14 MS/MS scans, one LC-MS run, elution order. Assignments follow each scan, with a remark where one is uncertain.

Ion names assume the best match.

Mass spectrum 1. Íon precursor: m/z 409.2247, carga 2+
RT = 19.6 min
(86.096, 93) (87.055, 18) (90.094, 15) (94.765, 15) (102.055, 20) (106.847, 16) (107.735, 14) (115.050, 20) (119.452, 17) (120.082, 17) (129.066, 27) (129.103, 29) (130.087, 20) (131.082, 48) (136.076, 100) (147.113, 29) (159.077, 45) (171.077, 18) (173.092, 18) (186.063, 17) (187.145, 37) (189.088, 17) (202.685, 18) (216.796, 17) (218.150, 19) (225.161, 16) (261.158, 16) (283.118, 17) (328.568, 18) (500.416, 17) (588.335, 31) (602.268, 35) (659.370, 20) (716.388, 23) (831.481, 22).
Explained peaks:
ion	m/z
Imm-L/I	86.10
Imm-E	102.06
y1-H2O	129.10
y1-NH3	130.09
a2	131.08
y1	147.11
b2	159.08
y2	218.15
y6	588.34
y7	659.37
y8	716.39
Best candidate: TGAAEGLAK (confidence 90%)
Formula: C34H60N10O13 | Error: +0.9 ppm | Matched intensity: 41% | Bond coverage: 5 of 8

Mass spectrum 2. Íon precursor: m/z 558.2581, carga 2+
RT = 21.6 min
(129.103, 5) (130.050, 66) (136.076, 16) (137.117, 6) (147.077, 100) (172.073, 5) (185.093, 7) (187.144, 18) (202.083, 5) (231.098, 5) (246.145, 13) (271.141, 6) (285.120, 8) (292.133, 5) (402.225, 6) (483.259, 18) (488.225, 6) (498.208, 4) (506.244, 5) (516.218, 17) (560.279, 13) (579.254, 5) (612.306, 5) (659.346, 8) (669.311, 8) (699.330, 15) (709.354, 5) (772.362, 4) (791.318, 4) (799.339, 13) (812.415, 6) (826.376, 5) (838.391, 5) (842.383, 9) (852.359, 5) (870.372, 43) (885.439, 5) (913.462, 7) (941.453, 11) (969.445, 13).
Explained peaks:
ion	m/z
y1-NH3	130.05
Imm-Y	136.08
y1	147.08
y2	246.15
b2	292.13
a4	488.23
b4-H2O	498.21
b4	516.22
b7	799.34
a8	842.38
b8-H2O	852.36
b8	870.37
a9	941.45
b9	969.45
Best candidate: YQSHPDAAVQ (confidence 80%) or another sequence or form (confidence 20%)

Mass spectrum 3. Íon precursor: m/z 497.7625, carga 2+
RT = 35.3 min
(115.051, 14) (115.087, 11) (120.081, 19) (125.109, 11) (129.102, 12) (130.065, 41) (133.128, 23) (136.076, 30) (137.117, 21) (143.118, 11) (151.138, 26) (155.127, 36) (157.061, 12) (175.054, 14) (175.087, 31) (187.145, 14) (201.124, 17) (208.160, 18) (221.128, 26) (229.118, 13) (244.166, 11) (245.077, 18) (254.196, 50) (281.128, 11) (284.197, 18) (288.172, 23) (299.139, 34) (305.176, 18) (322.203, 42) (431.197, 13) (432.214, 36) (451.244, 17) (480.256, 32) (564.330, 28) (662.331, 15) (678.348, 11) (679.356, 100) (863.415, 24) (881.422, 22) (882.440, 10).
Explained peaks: none made
Best candidate: not identified

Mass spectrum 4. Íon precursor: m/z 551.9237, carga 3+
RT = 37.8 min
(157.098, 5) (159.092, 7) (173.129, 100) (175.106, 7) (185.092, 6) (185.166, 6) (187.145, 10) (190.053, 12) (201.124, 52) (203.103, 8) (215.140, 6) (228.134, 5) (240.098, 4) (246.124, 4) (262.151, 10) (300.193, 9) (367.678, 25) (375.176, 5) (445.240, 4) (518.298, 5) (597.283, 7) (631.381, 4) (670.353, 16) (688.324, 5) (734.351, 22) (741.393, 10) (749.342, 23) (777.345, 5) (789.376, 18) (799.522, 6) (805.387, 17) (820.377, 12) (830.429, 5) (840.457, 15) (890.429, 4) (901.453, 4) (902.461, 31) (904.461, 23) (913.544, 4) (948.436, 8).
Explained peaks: none made
Best candidate: not identified

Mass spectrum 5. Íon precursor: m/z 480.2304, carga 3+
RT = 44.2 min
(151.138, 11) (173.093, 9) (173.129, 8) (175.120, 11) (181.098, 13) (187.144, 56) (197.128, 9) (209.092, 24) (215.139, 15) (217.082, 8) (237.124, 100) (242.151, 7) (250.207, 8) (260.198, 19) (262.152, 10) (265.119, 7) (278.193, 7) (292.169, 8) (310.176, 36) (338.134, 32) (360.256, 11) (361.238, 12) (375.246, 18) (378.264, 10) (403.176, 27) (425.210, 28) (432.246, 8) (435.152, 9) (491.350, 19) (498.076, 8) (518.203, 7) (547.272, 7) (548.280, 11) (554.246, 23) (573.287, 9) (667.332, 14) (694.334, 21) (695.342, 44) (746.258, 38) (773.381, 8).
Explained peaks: none made
Best candidate: not identified

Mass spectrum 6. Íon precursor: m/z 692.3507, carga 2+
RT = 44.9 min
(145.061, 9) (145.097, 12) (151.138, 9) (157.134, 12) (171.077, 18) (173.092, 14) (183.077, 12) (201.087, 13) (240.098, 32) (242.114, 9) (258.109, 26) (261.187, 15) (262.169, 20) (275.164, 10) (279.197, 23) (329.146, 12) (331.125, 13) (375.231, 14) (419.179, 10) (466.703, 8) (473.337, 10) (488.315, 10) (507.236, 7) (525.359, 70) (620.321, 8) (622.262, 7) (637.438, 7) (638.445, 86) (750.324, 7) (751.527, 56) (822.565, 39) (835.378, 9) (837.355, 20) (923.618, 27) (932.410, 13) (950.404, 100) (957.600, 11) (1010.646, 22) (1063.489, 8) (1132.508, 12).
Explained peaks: none made
Best candidate: no peptide assigned

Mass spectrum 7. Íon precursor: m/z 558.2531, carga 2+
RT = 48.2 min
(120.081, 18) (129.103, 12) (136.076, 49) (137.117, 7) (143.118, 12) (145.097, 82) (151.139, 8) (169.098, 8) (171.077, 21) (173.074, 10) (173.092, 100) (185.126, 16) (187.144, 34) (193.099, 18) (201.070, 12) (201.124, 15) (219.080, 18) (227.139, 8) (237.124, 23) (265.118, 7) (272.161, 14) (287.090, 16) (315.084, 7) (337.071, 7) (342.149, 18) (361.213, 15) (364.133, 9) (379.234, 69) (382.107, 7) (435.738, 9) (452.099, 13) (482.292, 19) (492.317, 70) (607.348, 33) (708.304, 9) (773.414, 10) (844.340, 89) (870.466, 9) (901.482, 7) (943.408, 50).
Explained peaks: none made
Best candidate: no confident match

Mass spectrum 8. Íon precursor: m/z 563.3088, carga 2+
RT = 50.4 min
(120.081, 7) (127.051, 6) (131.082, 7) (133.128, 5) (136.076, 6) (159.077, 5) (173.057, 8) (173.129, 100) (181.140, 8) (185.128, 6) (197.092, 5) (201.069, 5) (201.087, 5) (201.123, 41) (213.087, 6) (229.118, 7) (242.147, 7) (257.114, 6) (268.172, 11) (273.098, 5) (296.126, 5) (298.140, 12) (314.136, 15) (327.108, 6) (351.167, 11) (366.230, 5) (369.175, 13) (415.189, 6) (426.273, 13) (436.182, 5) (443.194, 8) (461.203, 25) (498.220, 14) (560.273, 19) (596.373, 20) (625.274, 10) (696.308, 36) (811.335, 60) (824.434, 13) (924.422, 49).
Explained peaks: none made
Best candidate: unassigned

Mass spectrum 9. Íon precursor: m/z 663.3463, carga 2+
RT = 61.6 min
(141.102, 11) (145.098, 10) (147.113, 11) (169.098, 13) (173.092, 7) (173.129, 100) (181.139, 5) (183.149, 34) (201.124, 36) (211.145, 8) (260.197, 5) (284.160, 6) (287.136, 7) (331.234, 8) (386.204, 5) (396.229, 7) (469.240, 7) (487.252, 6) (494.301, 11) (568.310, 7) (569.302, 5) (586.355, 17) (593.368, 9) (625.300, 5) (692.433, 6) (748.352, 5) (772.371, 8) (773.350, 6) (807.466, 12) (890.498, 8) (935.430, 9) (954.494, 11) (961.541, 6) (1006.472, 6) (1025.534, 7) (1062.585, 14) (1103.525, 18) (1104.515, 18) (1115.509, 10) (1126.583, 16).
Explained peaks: none made
Best candidate: no confident match
Some peaks fit a peptide that may have been co-isolated: TVTAM[Oxidation]DVVYALK (2+, m/z 663.86): y1 147.11, b2 201.12, y2 260.20, y3 331.23, y4 494.30, y5 593.37, y6 692.43, y7 807.47, y8 954.49, y9 1025.53, y10 1126.58

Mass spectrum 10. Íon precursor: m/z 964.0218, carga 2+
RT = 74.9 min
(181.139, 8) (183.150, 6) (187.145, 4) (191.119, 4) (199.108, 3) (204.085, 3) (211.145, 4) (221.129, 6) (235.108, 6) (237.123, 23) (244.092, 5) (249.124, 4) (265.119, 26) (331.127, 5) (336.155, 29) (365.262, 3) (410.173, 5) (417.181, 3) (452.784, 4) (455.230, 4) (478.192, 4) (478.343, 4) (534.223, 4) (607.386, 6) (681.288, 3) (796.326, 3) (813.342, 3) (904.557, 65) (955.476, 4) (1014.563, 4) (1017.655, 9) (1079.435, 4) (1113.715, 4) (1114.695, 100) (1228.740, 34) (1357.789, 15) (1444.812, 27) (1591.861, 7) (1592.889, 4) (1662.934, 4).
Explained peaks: none made
Best candidate: not identified

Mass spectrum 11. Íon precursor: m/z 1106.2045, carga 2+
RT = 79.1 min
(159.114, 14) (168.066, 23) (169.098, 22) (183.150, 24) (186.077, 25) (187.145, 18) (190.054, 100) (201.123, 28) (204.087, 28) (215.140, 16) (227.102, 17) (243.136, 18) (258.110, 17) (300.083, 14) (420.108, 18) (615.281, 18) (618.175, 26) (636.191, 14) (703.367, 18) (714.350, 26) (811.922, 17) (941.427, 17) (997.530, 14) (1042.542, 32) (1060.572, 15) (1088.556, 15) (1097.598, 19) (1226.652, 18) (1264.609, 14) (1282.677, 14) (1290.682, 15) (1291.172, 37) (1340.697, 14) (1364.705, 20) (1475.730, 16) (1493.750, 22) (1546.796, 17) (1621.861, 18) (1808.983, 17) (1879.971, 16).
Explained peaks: none made
Best candidate: unidentified

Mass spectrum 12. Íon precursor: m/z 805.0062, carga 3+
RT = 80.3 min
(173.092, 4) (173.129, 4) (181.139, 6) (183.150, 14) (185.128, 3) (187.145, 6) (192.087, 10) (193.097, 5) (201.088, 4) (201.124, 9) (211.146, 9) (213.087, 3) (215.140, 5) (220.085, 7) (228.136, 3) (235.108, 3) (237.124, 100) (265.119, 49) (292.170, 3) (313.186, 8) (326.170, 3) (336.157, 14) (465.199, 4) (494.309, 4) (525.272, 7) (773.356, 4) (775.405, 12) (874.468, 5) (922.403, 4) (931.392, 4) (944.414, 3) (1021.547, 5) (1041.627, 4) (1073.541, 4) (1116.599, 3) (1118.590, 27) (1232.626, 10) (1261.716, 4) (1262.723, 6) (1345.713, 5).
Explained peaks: none made
Best candidate: not identified

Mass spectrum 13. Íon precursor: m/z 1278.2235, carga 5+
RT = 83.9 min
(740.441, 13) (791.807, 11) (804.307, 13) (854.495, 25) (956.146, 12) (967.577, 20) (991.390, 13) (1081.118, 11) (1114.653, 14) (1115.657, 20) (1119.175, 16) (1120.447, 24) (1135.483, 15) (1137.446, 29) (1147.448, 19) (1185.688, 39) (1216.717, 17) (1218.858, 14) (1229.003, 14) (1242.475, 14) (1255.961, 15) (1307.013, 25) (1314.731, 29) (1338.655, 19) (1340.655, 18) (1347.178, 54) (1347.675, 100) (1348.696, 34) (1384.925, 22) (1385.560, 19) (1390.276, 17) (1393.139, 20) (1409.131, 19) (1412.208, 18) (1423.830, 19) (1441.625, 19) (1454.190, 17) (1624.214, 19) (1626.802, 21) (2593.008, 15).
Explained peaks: none made
Best candidate: unidentified

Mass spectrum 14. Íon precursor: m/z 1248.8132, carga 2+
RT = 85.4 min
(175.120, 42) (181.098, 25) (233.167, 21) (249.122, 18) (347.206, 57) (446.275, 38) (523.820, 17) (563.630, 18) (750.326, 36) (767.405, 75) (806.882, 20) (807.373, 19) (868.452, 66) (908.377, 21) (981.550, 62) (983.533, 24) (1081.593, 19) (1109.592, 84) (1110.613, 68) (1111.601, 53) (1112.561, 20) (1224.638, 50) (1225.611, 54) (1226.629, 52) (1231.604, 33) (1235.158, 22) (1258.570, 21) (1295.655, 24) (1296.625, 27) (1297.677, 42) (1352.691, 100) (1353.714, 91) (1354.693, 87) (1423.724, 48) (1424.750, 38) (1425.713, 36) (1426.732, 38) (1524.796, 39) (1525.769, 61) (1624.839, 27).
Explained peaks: none made
Best candidate: no confident match

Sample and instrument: Material from Homo sapiens was analysed. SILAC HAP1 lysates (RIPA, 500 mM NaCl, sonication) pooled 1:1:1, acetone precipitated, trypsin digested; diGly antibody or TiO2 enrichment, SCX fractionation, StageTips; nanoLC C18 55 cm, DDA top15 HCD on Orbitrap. Sample details: strain: HAP1; material: cells; dose: 5 µM; time: 4 hours; extract: diGly (ubiquitin remnant) peptide enrichment. Enzyme: trypsin. Spectra from Q Exactive Plus, fragmentation method HCD.